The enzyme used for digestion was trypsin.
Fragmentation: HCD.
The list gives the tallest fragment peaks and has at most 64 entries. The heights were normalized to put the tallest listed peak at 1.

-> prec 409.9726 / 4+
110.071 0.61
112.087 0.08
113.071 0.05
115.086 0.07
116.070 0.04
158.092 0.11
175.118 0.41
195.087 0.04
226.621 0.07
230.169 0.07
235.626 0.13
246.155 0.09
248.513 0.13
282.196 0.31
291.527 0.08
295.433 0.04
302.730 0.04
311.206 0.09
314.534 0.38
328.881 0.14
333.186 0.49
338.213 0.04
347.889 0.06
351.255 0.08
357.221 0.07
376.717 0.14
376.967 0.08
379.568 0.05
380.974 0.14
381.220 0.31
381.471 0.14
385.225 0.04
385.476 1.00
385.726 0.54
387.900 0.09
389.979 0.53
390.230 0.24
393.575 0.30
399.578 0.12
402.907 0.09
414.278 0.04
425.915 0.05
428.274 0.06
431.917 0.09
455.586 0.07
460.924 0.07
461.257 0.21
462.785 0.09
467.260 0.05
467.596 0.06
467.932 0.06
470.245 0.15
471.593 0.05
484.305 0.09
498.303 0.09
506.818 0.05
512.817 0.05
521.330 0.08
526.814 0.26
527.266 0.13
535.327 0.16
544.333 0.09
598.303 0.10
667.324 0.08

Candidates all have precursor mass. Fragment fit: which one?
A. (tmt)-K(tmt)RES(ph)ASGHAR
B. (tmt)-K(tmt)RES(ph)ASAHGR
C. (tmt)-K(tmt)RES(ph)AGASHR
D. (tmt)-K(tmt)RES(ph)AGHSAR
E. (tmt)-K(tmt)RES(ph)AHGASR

Best fit: D

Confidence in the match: 99%
Fragment annotation:
110.071	immonium H
112.087	immonium R-NH3
158.092	y1-NH3+
175.118	y1+
226.621	y4-H2O++
230.169	intact tag
235.626	y4++
246.155	y2+
248.513	b2+++
291.527	b3+++
333.186	y3+
385.476	parent-H3PO4++++
385.726	parent-H3PO4++++ 13C
428.274	b3-NH3++
470.245	y4+
506.818	b5-H3PO4++
527.266	y5+
535.327	b6-H3PO4++
598.303	y6+
667.324	y7-H3PO4+